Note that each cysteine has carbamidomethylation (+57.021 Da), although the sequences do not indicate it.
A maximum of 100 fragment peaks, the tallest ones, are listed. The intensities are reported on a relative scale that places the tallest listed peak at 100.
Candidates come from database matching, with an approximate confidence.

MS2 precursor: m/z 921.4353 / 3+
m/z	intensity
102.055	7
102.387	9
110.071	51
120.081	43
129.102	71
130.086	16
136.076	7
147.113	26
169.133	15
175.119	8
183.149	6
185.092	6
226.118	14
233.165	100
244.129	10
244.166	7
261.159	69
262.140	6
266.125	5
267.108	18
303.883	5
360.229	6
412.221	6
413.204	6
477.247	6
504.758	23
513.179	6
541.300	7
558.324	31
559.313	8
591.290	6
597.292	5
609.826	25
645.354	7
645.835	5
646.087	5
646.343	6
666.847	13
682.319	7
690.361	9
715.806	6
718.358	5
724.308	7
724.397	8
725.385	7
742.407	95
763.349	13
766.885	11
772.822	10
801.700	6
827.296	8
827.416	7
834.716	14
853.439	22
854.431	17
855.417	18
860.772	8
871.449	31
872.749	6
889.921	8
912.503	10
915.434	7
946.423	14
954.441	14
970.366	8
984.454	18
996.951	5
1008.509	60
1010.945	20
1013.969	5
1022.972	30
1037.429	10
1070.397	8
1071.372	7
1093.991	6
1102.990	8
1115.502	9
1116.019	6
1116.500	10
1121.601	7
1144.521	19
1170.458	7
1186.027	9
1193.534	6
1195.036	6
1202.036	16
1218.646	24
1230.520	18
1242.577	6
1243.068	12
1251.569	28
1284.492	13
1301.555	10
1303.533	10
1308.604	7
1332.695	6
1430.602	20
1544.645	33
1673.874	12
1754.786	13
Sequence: FIVDGWHEMDAENPLHQ[Deamidated]PSPSLNK 0.98
Monoisotopic mass: 2761.2806 Da | Mass error: +1.2 ppm | Protein match: Hydroxyacyl-coenzyme A dehydrogenase, mitochondrial (HADH, Q16836) | Residues the ladder does not order: F1-I2, P20-S21
Interpreted peaks:
147.113	y_1+
558.324	y_5+
645.354	y_6+
742.407	y_7+
871.449	y_8+
1008.509	y_9+
504.758	y_9++
1121.601	y_10+
1218.646	y_11+
609.826	y_11++
1332.695	y_12+
666.847	y_12++
766.885	y_14++
889.921	y_16++
954.441	y_17++
1022.972	y_18++
1116.019	y_19++
1144.521	y_20++
1202.036	y_21++
834.716	y_22+++
261.159	b_2+
360.229	b_3+
718.358	b_6+
855.417	b_7+
984.454	b_8+
1115.502	b_9+
1230.520	b_10+
1301.555	b_11+
1430.602	b_12+
715.806	b_12++
1544.645	b_13+
772.822	b_13++
1754.786	b_15+
946.423	b_16++
1010.945	b_17++
1102.990	b_19++
1195.036	b_21++
1251.569	b_22++
1308.604	b_23++
129.102	y_1-H2O+
130.086	y_1-NH3+
244.129	y_2-NH3+
541.300	y_5-NH3+
724.397	y_7-H2O+
725.385	y_7-NH3+
853.439	y_8-H2O+
854.431	y_8-NH3+
1013.969	y_18-H2O++
1193.534	y_21-NH3++
1093.991	b_19-H2O++
1186.027	b_21-H2O++
1242.577	b_22-H2O++
1243.068	b_22-NH3++
233.165	a_2+
690.361	a_6+
827.416	a_7+
915.434	precursor-H2O+++
185.092	internal PS
267.108	internal HE
412.221	internal PSLN
477.247	internal PLHQ[Deamidated]
513.179	internal HEMD
102.055	Imm-E
110.071	Imm-H
120.081	Imm-F
1116.500	b_9+ isotope

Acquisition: Organism(s): Homo sapiens. Sample conditions: material: right atrium biopsy; clinical group: mitral valve regurgitation; fraction: 9. Digestion protease: trypsin. Precursors were fragmented using HCD; instrument: Q Exactive.